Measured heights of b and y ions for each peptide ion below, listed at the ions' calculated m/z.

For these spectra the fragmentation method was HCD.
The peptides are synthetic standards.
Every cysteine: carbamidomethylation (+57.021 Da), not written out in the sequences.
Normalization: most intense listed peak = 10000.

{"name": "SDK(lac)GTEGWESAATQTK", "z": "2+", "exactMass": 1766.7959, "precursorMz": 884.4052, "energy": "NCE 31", "mz": [147.113, 203.066, 248.160, 376.219, 403.182, 460.204, 477.267, 511.251, 548.304, 561.251, 619.341, 706.373, 783.376, 835.416, 933.395, 1021.495, 1078.516, 1207.559, 1291.544, 1308.607], "intensity": [5835, 695, 4382, 1958, 8599, 1287, 7930, 308, 5337, 673, 2354, 10000, 1277, 3833, 1907, 4719, 6606, 6460, 167, 309], "ann": ["y1", "b2", "y2", "y3", "b3", "b4", "y4", "y9^2", "y5", "b5", "y6", "y7", "y14^2", "y8", "b8", "y9", "y10", "y11", "b12", "y12"]}

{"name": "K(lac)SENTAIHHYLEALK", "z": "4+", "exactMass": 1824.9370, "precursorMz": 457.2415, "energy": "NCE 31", "mz": [147.113, 166.121, 260.197, 288.155, 316.648, 331.234, 364.181, 375.213, 398.893, 417.198, 437.245, 460.277, 477.238, 505.775, 522.923, 531.241, 545.767, 562.317, 573.361, 597.835, 627.299, 632.289, 648.359, 703.326, 705.380, 736.424, 748.362, 783.881, 873.483, 953.469], "intensity": [9131, 559, 5688, 5547, 845, 2106, 765, 1975, 1587, 6504, 4072, 7617, 375, 10000, 833, 3638, 695, 9541, 3967, 5210, 2300, 4597, 1372, 222, 325, 3684, 952, 594, 7793, 748], "ann": ["y1", "y3^2", "y2", "b2", "b5^2", "y3", "b9^3", "y9^3", "y10^3", "b3", "y7^2", "y4", "b8^2", "y8^2", "b13^3", "b4", "b9^2", "y9^2", "y5", "y10^2", "b10^2", "b5", "y11^2", "b6", "y12^2", "y6", "b12^2", "b13^2", "y7", "b8"]}

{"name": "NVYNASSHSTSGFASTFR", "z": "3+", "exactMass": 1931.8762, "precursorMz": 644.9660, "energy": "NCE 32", "mz": [175.119, 214.119, 322.187, 377.182, 487.241, 510.267, 531.236, 581.304, 642.802, 686.318, 712.315, 721.837, 728.373, 736.326, 778.858, 785.394, 860.390, 872.426, 973.474, 1060.506, 1197.565, 1205.518, 1284.597, 1371.629], "intensity": [10000, 4260, 5850, 526, 2739, 1115, 557, 2407, 442, 1637, 425, 1975, 119, 232, 4004, 1488, 6577, 2133, 1273, 6064, 548, 208, 221, 737], "ann": ["y1", "b2", "y2", "b3", "y9^2", "y4", "b10^2", "y5", "y12^2", "y13^2", "b14^2", "y14^2", "y6", "b7", "y15^2", "y7", "y16^2", "y8", "y9", "y10", "y11", "b12", "y12", "y13"]}

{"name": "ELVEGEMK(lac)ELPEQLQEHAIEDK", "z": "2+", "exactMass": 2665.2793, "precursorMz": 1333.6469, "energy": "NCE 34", "mz": [147.113, 243.134, 262.140, 342.202, 391.182, 471.245, 504.266, 575.304, 657.309, 712.362, 841.405, 1436.702], "intensity": [1345, 6069, 1818, 3040, 1964, 1780, 2805, 1888, 2754, 2964, 3630, 10000], "ann": ["y1", "b2", "y2", "b3", "y3", "b4", "y4", "y5", "b6", "y6", "y7", "y12"]}

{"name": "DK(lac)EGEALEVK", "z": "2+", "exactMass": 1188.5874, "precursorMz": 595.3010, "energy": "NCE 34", "mz": [147.113, 246.181, 316.150, 375.224, 445.193, 488.308, 559.345, 745.409, 874.452], "intensity": [5986, 3838, 9077, 1763, 2091, 2004, 2688, 10000, 9990], "ann": ["y1", "y2", "b2", "y3", "b3", "y4", "y5", "y7", "y8"]}

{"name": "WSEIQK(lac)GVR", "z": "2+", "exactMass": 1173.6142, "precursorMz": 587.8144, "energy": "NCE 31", "mz": [175.119, 274.119, 274.187, 331.209, 386.737, 403.161, 422.714, 451.224, 516.245, 531.325, 644.304, 659.383, 772.468, 901.510, 988.542], "intensity": [9077, 2322, 1842, 5151, 519, 1666, 48, 292, 772, 5361, 329, 8633, 6284, 6021, 10000], "ann": ["y1", "b2", "y2", "y3", "y6^2", "b3", "b6^2", "b7^2", "b4", "y4", "b5", "y5", "y6", "y7", "y8"]}

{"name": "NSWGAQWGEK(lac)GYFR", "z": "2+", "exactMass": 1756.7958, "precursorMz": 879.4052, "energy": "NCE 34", "mz": [175.119, 202.082, 322.187, 388.162, 445.183, 485.251, 542.272, 742.388, 871.431, 928.452, 1114.532], "intensity": [4854, 2362, 1459, 2351, 836, 539, 2737, 3960, 1781, 10000, 9434], "ann": ["y1", "b2", "y2", "b3", "b4", "y3", "y4", "y5", "y6", "y7", "y8"]}

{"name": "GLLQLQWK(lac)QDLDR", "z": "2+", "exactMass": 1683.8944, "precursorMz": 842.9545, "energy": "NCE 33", "mz": [171.113, 175.119, 284.197, 290.146, 403.230, 412.255, 516.759, 518.257, 525.340, 580.788, 646.315, 653.398, 701.360, 839.477, 846.432, 1032.511, 1160.569, 1273.654, 1401.712, 1514.796], "intensity": [1903, 3188, 3147, 867, 2715, 1387, 209, 1556, 927, 108, 3188, 206, 152, 244, 5225, 10000, 8350, 7939, 2664, 355], "ann": ["b2", "y1", "b3", "y2", "y3", "b4", "y7^2", "y4", "b5", "y8^2", "y5", "b6", "y10^2", "b7", "y6", "y7", "y8", "y9", "y10", "y11"]}

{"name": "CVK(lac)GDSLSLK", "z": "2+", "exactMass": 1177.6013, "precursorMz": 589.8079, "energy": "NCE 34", "mz": [147.113, 260.197, 347.229, 460.258, 460.313, 509.793, 517.244, 547.345, 662.372, 719.393, 919.509, 1018.578], "intensity": [1992, 1009, 2321, 1138, 481, 290, 1476, 1934, 895, 7466, 10000, 839], "ann": ["y1", "y2", "y3", "y8^2", "y4", "y9^2", "b4", "y5", "y6", "y7", "y8", "y9"]}

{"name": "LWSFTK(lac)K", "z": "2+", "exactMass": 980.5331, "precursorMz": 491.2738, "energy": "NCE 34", "mz": [147.113, 300.171, 347.229, 387.203, 434.732, 448.277, 595.345, 682.377, 868.456], "intensity": [1188, 1581, 4456, 258, 223, 3030, 1400, 10000, 1837], "ann": ["y1", "b2", "y2", "b3", "y6^2", "y3", "y4", "y5", "y6"]}

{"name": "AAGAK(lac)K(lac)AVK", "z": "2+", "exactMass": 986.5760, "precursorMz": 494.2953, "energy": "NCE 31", "mz": [143.081, 147.113, 200.103, 246.181, 271.140, 317.218, 359.229, 394.747, 423.258, 458.777, 471.256, 517.334, 671.372, 717.451, 742.409, 788.488, 845.509, 916.546], "intensity": [4944, 7070, 2544, 1505, 579, 1387, 1478, 1164, 3154, 1049, 830, 2771, 844, 3069, 82, 485, 10000, 486], "ann": ["b2", "y1", "b3", "y2", "b4", "y3", "y5^2", "y6^2", "y7^2", "y8^2", "b5", "y4", "b6", "y5", "b7", "y6", "y7", "y8"]}

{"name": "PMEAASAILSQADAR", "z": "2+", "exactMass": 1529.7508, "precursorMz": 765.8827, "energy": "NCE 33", "mz": [175.119, 229.101, 246.156, 358.143, 361.183, 429.180, 432.220, 500.217, 560.279, 587.249, 647.311, 658.286, 760.395, 771.371, 873.479, 944.516, 1031.548, 1102.585, 1173.622, 1302.665, 1433.705], "intensity": [2485, 4929, 7603, 6191, 391, 4414, 424, 1698, 751, 635, 4272, 668, 6099, 654, 5137, 4590, 10000, 7109, 5283, 6260, 2075], "ann": ["y1", "b2", "y2", "b3", "y3", "b4", "y4", "b5", "y5", "b6", "y6", "b7", "y7", "b8", "y8", "y9", "y10", "y11", "y12", "y13", "y14"]}

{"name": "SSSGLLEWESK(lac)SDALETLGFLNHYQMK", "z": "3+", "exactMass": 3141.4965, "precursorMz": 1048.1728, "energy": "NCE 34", "mz": [136.075, 147.113, 175.071, 262.103, 278.153, 319.125, 406.212, 432.209, 540.768, 545.293, 569.275, 569.279, 625.821, 674.336, 676.345, 706.334, 740.866, 797.408, 820.377, 832.927, 860.415, 890.440, 933.461, 933.956, 989.457, 1034.014, 1077.530, 1080.530, 1137.551, 1142.052, 1235.091, 1250.635, 1299.613, 1351.683, 1356.155, 1480.725, 1549.702, 1593.809, 1664.846, 1779.873, 1866.906], "intensity": [369, 1059, 993, 190, 1726, 2524, 1617, 3677, 305, 1414, 4282, 4282, 327, 1525, 557, 3127, 426, 360, 4043, 567, 1499, 421, 3569, 1028, 975, 894, 2559, 2233, 10000, 1274, 1779, 4199, 1296, 5342, 770, 4343, 194, 2007, 1584, 1010, 1860], "ann": ["immonium Y", "y1", "b2", "b3", "y2", "b4", "y3", "b5", "y8^2", "b6", "y4", "y9^2", "y10^2", "b7", "y11^2", "y5", "y12^2", "y13^2", "y6", "y14^2", "b8", "y15^2", "y7", "y16^2", "b9", "y17^2", "y18^2", "y8", "y9", "y19^2", "y20^2", "y10", "y21^2", "y11", "y22^2", "y12", "b14", "y13", "y14", "y15", "y16"]}